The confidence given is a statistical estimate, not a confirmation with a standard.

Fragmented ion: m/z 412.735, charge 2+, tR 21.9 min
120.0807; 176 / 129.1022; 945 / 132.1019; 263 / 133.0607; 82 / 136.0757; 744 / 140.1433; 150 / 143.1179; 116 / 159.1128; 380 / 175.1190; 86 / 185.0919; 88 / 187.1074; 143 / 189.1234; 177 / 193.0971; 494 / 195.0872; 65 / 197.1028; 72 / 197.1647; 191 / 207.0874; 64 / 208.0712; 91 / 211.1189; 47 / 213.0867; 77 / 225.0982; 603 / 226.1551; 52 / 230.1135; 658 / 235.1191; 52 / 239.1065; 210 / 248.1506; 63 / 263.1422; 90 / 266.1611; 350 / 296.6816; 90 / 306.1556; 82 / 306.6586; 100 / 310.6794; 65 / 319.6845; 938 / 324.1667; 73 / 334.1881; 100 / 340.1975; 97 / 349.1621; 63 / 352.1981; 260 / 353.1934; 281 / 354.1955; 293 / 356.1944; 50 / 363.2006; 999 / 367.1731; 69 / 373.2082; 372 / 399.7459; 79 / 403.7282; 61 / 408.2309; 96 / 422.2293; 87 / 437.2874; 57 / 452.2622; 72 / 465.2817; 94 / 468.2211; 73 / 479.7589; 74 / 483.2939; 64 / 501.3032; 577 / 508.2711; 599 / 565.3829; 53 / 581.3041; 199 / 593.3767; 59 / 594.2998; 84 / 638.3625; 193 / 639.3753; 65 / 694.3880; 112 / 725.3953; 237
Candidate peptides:
#1 VSHKPSGL - 0.99
PTMs: none
Molecular formula: C36H61N11O11
Share of listed intensity explained: 39%
Bond coverage: 6 of 7
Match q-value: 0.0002
Protein: Dual specificity mitogen-activated protein kinase kinase 1 (MAP2K1, Q02750)
Peptide ends: one end was not made by the enzyme
Peak assignments:
mz,ion
132.1019,y1
159.1128,a2
187.1074,b2
189.1234,y2
306.1556,b3-H2O
310.6794,y6-H2O++
319.6845,y6++
324.1667,b3
353.1934,int. SHK
354.1955,y7-H2O++
363.2006,y7++
373.2082,y4
403.7282,precursor-H2O++
452.2622,b4
483.2939,y5-H2O
501.3032,y5
638.3625,y6
725.3953,y7

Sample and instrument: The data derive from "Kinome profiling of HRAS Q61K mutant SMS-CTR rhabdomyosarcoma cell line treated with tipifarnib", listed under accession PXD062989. The sample under study is from Homo sapiens. The sample: strain: SMS-CTR; material: rhabdomyosarcoma cell line; genotype: HRAS Q61K mutant; extract: multiplexed kinase inhibitor bead enrichment. Enzyme: trypsin. The measurements used Q Exactive HF as the mass spectrometer and HCD for fragmentation.